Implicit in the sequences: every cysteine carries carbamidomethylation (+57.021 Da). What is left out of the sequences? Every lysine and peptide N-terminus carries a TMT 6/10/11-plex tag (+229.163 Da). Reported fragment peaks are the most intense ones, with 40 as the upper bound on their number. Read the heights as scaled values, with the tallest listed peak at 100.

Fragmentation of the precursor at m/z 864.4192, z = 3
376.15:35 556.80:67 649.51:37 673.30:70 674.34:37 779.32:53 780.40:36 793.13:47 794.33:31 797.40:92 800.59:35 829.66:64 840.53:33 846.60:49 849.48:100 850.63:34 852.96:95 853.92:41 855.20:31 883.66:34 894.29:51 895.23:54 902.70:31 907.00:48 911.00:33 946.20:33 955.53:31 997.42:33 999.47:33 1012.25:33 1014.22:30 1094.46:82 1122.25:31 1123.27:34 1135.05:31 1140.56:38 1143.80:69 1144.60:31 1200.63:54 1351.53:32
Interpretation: TDLNPDNLQGGDDLDPNYVLSS, good, 90%
Intensity explained: 41%; Bond coverage: 10 of 21; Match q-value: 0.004; Source protein: Creatine kinase B-type (CKB, P12277); Position in protein: 108-129; Species: Homo sapiens; Cleavage: one end was not made by the enzyme; Order not shown by the fragments: T1-N4, P5-N7, L8-Q9, G10-D12, Y18-V19, L20-S22
Peaks accounted for:
779.32  y7
894.29  y8
1122.25  y10
1351.53  y13
673.30  b4
999.47  b7
793.13  b13++
849.48  b14++
907.00  b15++
955.53  b16++
1012.25  b17++
1143.80  b19++
840.53  b14-H2O++
1094.46  b18++ or b8-H2O
674.34  b4 13C

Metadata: Sampled organism(s): Homo sapiens. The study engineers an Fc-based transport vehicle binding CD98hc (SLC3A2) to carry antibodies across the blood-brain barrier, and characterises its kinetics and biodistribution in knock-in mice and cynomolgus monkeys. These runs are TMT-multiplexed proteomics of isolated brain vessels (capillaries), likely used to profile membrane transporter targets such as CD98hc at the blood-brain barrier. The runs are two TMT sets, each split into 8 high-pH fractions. Protease: trypsin. For these measurements the instrument was Orbitrap Fusion and fragmentation was done by CID. MS2 resolution: low (0.5 m/z tolerance).